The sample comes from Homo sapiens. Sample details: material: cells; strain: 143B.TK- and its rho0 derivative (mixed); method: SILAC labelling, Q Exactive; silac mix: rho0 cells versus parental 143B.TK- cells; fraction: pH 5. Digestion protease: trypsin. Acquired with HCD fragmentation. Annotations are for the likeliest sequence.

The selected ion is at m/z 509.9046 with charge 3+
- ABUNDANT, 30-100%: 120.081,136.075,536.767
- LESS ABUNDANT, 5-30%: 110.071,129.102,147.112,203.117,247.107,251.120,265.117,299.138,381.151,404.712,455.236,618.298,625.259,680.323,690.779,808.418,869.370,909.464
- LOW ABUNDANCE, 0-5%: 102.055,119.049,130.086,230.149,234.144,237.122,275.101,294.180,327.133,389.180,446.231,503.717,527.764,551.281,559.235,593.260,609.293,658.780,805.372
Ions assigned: y1+ +K = 147.11, y2+ +F = 294.18, y4+ +EQ = 551.28, y5+ +E = 680.32, y6+ +K = 808.42, y6++ = 404.71, y7+ +T = 909.46, y7++ = 455.24, y8++ +Y = 536.77, y9++ +Y = 618.30, y1-H2O+ = 129.10, y1-NH3+ = 130.09, y7-H2O++ = 446.23, y8-H2O++ = 527.76, y9-H2O++ = 609.29, b2-H2O+ = 275.10, a1+ = 102.06, a2+ = 265.12, int(TK) = 230.15, int(YY-CO) = 299.14, int(YY) = 327.13, imm. F = 120.08, imm. Y = 136.08
Assignment: EYYYTKEEQFK [firm]
Modified residues: none
Error: -0.6 ppm
Bonds covered: 8 of 10
Source protein: COP9 signalosome complex subunit 6 (COPS6, Q7L5N1)
Organism: Homo sapiens
Observed mass: 1526.692 Da
Residues whose order the peaks leave open: E1-Y2, E8-Q9